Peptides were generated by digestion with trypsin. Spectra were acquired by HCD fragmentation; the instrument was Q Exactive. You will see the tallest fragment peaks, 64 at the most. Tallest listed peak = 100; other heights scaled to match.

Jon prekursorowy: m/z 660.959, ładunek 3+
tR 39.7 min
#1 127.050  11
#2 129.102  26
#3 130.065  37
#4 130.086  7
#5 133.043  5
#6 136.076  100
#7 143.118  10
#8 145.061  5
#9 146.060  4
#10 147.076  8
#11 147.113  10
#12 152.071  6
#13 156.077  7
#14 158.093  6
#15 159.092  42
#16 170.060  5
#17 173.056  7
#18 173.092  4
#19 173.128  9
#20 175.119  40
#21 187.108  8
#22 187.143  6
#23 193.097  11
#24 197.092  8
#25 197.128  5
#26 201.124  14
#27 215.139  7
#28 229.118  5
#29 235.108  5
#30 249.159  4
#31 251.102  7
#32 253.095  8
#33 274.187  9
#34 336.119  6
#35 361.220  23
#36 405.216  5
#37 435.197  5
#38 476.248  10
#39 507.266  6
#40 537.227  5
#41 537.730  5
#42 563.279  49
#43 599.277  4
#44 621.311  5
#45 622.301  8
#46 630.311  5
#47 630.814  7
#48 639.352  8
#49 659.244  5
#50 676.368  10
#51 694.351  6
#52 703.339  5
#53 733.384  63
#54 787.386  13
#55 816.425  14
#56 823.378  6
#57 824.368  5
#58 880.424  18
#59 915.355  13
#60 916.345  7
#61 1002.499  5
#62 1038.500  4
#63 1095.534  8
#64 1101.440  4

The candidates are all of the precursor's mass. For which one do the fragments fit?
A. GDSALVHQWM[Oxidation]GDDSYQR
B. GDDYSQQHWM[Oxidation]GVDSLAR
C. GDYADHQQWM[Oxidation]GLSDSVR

C, sequence GDYADHQQWM[Oxidation]GLSDSVR. Matched b and y ions by option: 2 for A, 2 for B and 14 for C.

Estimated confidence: firm, 99%
Peak annotations:
| m/z | ion |
|---|---|
| 136.076 | imm. Y |
| 145.061 | a2 |
| 158.093 | y1-NH3 |
| 159.092 | imm. W |
| 173.056 | b2 |
| 173.128 | internal-LS-CO |
| 175.119 | y1 |
| 187.108 | internal-SV |
| 201.124 | internal-LS |
| 235.108 | internal-YA |
| 253.095 | internal-DH |
| 274.187 | y2 |
| 336.119 | b3 |
| 361.220 | y3 |
| 476.248 | y4 |
| 563.279 | y5 |
| 659.244 | b6 |
| 676.368 | y6 |
| 733.384 | y7 |
| 816.425 | y8-CH4SO |
| 823.378 | y14++ |
| 880.424 | y8 |
| 915.355 | b8 |
| 1002.499 | y9-CH4SO |
| 1101.440 | b9 |